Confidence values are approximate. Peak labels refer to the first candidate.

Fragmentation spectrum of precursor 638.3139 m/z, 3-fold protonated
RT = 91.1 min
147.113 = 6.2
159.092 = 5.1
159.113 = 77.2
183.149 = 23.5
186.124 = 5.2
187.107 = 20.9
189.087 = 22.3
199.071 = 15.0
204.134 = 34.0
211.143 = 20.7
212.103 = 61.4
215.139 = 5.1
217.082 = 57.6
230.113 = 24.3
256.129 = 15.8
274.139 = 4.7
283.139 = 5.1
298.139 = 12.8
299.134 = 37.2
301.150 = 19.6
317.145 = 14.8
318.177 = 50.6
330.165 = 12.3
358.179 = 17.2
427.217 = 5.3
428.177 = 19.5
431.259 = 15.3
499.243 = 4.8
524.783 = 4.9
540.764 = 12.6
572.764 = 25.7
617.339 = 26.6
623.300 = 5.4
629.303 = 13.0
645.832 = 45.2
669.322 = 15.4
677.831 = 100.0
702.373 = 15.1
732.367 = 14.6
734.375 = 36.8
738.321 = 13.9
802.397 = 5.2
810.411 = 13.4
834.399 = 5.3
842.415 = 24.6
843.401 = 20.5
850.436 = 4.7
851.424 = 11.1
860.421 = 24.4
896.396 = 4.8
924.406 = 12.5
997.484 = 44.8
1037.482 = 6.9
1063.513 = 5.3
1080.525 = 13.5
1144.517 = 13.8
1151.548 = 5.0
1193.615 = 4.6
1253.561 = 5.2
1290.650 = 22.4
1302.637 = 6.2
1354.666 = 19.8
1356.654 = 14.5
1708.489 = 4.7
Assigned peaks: y1 (147.113), y2 (204.134), y3 (318.177), y4 (431.259), y5 (617.339), y6 (732.367), y7 (860.421), y8 (997.484), y8(2+) (499.243), y9 (1144.517), y9(2+) (572.764), y10(2+) (629.303), y11 (1354.666), y11(2+) (677.831), y12(2+) (734.375), y14(2+) (842.415), b2 (230.113), b3 (317.145), y2-H2O (186.124), y2-NH3 (187.107), y3-NH3 (301.150), y7-NH3 (843.401), y9-CH4SO (1080.525), y9-CH4SO(2+) (540.764), y11-CH4SO (1290.650), y11-CH4SO(2+) (645.832), y11-NH3(2+) (669.322), y12-CH4SO(2+) (702.373), y14-CH4SO(2+) (810.411), b2-H2O (212.103), b3-H2O (299.134), b4-H2O (428.177), LP-CO internal (183.149), SE-CO internal (189.087), SE-H2O internal (199.071), LP internal (211.143), SE internal (217.082), SEL internal (330.165), PIM(+15.99) internal (358.179), SELP internal (427.217), PIM(+15.99)HQD internal (738.321), immonium W (159.092)
Proposed peptides: {"(+43.01)-SVSELPIM(+15.99)HQDWLNGK": "fairly high"}
Modifications: carbamylation on the N-terminus and oxidation on M8
Molecular formula: C83H129N23O27S
Calculated mass: 1911.9149 Da
Matched intensity: 82%
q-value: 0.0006
Precursor neutral mass: 1911.920 Da

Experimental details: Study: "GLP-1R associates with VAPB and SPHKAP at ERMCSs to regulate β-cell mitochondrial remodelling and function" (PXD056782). The sample material stems from Rattus norvegicus. Enzyme used for proteolysis: trypsin. Instrument: Q Exactive, HCD.